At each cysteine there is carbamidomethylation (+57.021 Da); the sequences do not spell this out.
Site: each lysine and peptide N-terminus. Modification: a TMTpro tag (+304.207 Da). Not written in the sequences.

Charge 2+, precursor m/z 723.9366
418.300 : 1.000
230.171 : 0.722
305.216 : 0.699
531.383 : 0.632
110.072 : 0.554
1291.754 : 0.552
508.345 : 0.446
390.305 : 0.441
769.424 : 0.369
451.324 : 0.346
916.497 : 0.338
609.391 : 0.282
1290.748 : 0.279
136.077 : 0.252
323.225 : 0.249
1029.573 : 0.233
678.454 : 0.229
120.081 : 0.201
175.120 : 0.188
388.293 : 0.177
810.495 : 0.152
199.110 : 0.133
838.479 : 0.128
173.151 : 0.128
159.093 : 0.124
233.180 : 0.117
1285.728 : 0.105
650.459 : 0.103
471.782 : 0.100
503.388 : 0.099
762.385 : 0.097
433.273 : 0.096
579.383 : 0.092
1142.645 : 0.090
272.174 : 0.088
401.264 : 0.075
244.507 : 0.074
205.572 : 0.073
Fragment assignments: b1 418.300 | intact tag 305.216 | b2 531.383 | y2 508.345 | a1 390.305 | y4 769.424 | y1 451.324 | y5 916.497 | y3 609.391 | y6 1029.573 | b3 678.454 | immonium F 120.081 | a4 810.495 | b4 838.479 | a3 650.459 | a2 503.388
Possible identities:
1) LLFCTGK (weak)
2) LIFCTGK (weak)

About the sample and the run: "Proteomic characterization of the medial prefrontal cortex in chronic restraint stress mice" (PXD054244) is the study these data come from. Material from Mus musculus was analysed. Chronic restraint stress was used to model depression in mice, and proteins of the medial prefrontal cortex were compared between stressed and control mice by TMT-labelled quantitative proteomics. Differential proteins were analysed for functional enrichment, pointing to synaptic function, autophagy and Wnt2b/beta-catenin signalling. The sample: material: medial prefrontal cortex. Proteins were proteolysed with trypsin. The peptides were measured on Orbitrap Fusion Lumos.